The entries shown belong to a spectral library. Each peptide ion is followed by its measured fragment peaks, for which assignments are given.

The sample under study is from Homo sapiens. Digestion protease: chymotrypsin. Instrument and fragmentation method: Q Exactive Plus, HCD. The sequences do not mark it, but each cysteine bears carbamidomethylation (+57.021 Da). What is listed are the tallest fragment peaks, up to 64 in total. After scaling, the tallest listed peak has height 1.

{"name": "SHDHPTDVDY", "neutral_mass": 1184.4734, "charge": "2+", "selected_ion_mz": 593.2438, "mzs": [101.07,102.06,110.07,129.07,129.10,136.08,156.08,165.05,178.05,182.08,187.11,199.11,208.07,210.02,212.04,215.10,225.10,229.15,240.10,240.13,251.10,253.09,262.07,279.10,285.01,297.11,314.13,338.14,340.12,355.07,386.65,395.66,418.57,422.19,431.20,445.19,449.19,451.21,459.18,477.18,479.25,488.74,493.70,502.70,519.77,528.23,571.63,575.28,576.27,583.79,584.31,584.79,587.30,599.31,626.85,627.36,709.30,772.30,780.31,790.31,861.38,867.51,889.38,1004.40], "intensities": [0.109,0.130,0.320,0.113,0.975,0.746,0.091,0.431,0.137,0.837,0.122,0.086,0.087,0.572,0.135,0.130,0.327,0.231,0.126,0.166,0.201,0.104,0.120,0.149,0.097,0.536,0.136,0.132,0.214,0.253,0.257,1.000,0.108,0.084,0.247,0.126,0.269,0.088,0.103,0.555,0.097,0.139,0.132,0.532,0.161,0.244,0.086,0.119,0.092,0.093,0.131,0.086,0.295,0.248,0.214,0.335,0.086,0.089,0.100,0.511,0.131,0.261,0.306,0.453], "assignment": ["","","H immonium","","","Y immonium","","","","y1","internal DV-CO","internal PT","","","","internal DV","b2","","","","","internal HD","","y2-H2O","","y2","internal PTD","b6^2+","b3","","b7-H2O^2+","b7^2+","","","","b8^2+","a4","","","b4","","","b9-H2O^2+","b9^2+","","internal PTDVD","","","","","","","","","","","y6","b7-H2O","","b7","a8","","b8","b9"]}
Confidence: firm, 99%

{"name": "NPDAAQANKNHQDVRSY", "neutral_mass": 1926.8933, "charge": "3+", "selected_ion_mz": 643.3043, "mzs": [101.07,110.07,129.10,184.11,185.09,187.07,195.08,200.10,212.10,213.09,284.12,292.09,293.07,294.11,309.12,310.10,327.13,355.16,374.25,381.14,398.17,425.21,452.18,452.72,509.74,524.28,534.60,572.94,573.27,573.79,599.29,599.62,605.29,608.62,612.27,617.30,617.95,618.28,625.95,626.32,630.81,631.63,631.95,637.30,637.63,639.31,645.79,657.81,666.32,713.33,721.35,721.84,730.35,757.36,765.87,767.37,792.88,801.39,850.39,858.90,863.89,904.42,907.43,1018.47], "intensities": [0.092,0.077,0.139,0.163,0.086,0.064,0.196,0.065,0.257,0.209,0.152,0.207,0.122,0.071,0.106,0.200,0.098,0.067,0.204,0.139,0.127,0.069,0.078,0.153,0.082,0.674,0.076,0.096,0.110,0.075,0.120,0.254,1.000,0.097,0.137,0.057,0.327,0.423,0.080,0.100,0.147,0.139,0.345,0.138,0.524,0.174,0.074,0.074,0.372,0.066,0.098,0.293,0.253,0.094,0.571,0.260,0.141,0.607,0.139,0.480,0.056,0.192,0.099,0.160], "assignment": ["Q immonium","H immonium","","a2","internal PD-CO","internal DA","b2-NH3","internal AQ","b2","internal PD","internal PDA","","","","b3-H2O","b3-NH3","b3","internal PDAA","","b4-NH3","b4","y3","b5-NH3","y7^2+","y8^2+","y4","y14^3+","y15^3+","y15^3+ isotope","y9^2+","","","y16^3+","","","","","","","","y10^2+","","","prec-H2O^3+","prec-NH3^3+","y5","","y11-NH3^2+","y11^2+","","y12-H2O^2+","y12-NH3^2+","y12^2+","y13-NH3^2+","y13^2+","y6","y14-NH3^2+","y14^2+","y15-NH3^2+","y15^2+","","y7","y16^2+","y8"]}
Confidence: firm, 99%

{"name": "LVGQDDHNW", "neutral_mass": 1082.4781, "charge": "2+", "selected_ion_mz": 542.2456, "mzs": [101.07,102.06,110.07,120.08,129.10,132.10,136.08,143.12,156.08,159.08,159.09,165.05,166.09,173.13,179.04,182.08,185.06,185.16,186.09,187.14,188.07,197.13,199.11,201.09,201.12,203.10,210.02,213.16,227.10,228.10,229.15,252.11,256.09,319.14,349.69,456.20,463.26,472.29,498.93,525.20,531.78,532.61,535.94,536.27,553.20,553.76,565.30,571.22,599.81,650.21,667.24,668.23,685.25,686.25,698.38,739.86,818.89,826.31,853.30,854.30,861.44,869.42,871.33,970.40], "intensities": [0.071,0.109,0.148,0.184,0.509,0.063,0.168,0.035,0.038,0.034,0.048,0.035,0.131,0.169,0.066,0.080,0.053,1.000,0.031,0.040,0.038,0.073,0.035,0.051,0.067,0.033,0.048,0.250,0.044,0.057,0.118,0.034,0.170,0.039,0.087,0.095,0.037,0.183,0.034,0.058,0.048,0.039,0.032,0.042,0.158,0.031,0.062,0.051,0.033,0.037,0.174,0.070,0.033,0.074,0.282,0.056,0.039,0.030,0.043,0.099,0.062,0.030,0.506,0.073], "assignment": ["Q immonium","","H immonium","","","","","","","","W immonium","","","","","","","a2","","","","","","","","","","b2","","","","","","y2","","y3","","","","","","","","","","","","y4","","","","y5-H2O","","y5","","","","","","y7-NH3","","","y7","y8"]}
Confidence: good, 85%
Other candidates: IVGQDDHNW (speculative, 15%)

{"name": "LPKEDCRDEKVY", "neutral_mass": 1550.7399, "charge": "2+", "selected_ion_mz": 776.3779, "mzs": [110.07,120.08,129.10,130.05,147.08,178.05,183.15,210.02,211.14,226.15,233.16,240.13,258.11,263.11,281.15,398.22,505.76,531.24,538.29,549.26,549.59,549.93,579.76,583.31,602.81,615.30,620.29,629.30,635.98,636.31,636.65,638.33,656.38,671.31,671.83,672.35,676.84,685.84,690.83,694.84,702.35,702.85,719.83,743.86,754.86,755.35,757.84,758.35,766.88,767.37,768.36,823.39,823.87,887.92,953.46,953.96,969.44,1014.47,1018.55,1084.47,1143.51,1213.52,1341.61,1404.69], "intensities": [0.196,0.129,0.538,0.091,0.243,0.209,0.173,0.567,0.100,0.168,0.134,0.101,0.184,0.136,0.083,0.137,0.082,0.108,0.125,0.222,0.194,0.090,0.290,0.094,0.187,0.082,0.181,0.379,0.375,1.000,0.192,0.298,0.154,0.232,0.298,0.112,0.394,0.896,0.098,0.078,0.097,0.501,0.729,0.304,0.090,0.096,0.091,0.121,0.188,0.442,0.101,0.215,0.309,0.114,0.145,0.226,0.168,0.141,0.096,0.136,0.091,0.184,0.208,0.096], "assignment": ["","","","","","","a2","","b2","","","","","","y2","","","","y4","","","","","b5","","","","","","b10^2+","","","","y10^2+","","","b11-H2O^2+","b11^2+","","","","","y11^2+","","","","","","","prec-H2O^2+","","","","","","","y7","b8","","y8","b9","y9","y10",""]}
Confidence: firm, 99%

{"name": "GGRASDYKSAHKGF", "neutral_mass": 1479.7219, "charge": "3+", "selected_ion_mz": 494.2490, "mzs": [101.07,102.05,110.07,120.08,129.10,132.10,136.08,156.08,166.09,177.10,209.10,223.11,240.13,251.15,266.16,292.13,292.16,296.13,340.16,351.20,358.20,387.71,420.21,424.23,429.22,433.55,439.22,445.22,447.23,450.88,456.56,469.25,472.26,474.27,481.25,482.57,488.26,488.58,489.24,526.24,544.25,551.77,556.76,559.29,565.77,586.28,586.78,587.29,588.62,595.29,602.36,628.31,629.81,646.33,662.84,667.83,676.82,679.31,681.36,689.29,707.31,731.40,774.42,1061.51], "intensities": [0.026,0.060,0.219,0.146,1.000,0.034,0.215,0.038,0.071,0.037,0.040,0.081,0.043,0.039,0.077,0.028,0.045,0.062,0.066,0.118,0.048,0.064,0.073,0.131,0.028,0.026,0.025,0.029,0.055,0.039,0.055,0.188,0.040,0.064,0.057,0.031,0.102,0.138,0.029,0.033,0.685,0.065,0.027,0.039,0.138,0.033,0.051,0.056,0.024,0.026,0.045,0.034,0.055,0.230,0.036,0.040,0.104,0.024,0.025,0.028,0.219,0.032,0.039,0.032], "assignment": ["","","H immonium","F immonium","","","Y immonium","","y1","","internal AH","y2","","","internal HK","","internal YK","internal SAH","","y3","","y7^2+","","internal KSAH","b5","","","","","","","y8^2+","","","","","y4","prec-NH3^3+","","b6-H2O","b6","","b11-H2O^2+","y5","b11^2+","","","","","","","y6-H2O","b12^2+","y6","","","","","","b7-H2O","b7","","y7",""]}
Confidence: firm, 99%